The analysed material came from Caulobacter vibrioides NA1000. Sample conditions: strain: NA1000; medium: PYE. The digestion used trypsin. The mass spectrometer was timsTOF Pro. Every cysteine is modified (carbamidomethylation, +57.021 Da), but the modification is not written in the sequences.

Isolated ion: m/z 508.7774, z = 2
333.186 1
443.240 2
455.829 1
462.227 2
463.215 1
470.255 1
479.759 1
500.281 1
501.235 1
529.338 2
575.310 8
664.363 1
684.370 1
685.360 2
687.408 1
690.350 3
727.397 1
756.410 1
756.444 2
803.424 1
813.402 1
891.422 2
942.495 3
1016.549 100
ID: GRIDLEASR
Est. probability: 90%
Calculated monoisotopic mass: 1015.5411 Da
Precursor mass error: -0.8 ppm
Explained intensity: 84%
Bond coverage: 5 of 8
Protein's organism: Caulobacter vibrioides
Annotated peaks: y3 (333.186); y4 (462.227); y5 (575.310); y6 (690.350); y7 (803.424); b6 (684.370); y8-NH3 (942.495); parent (1016.549)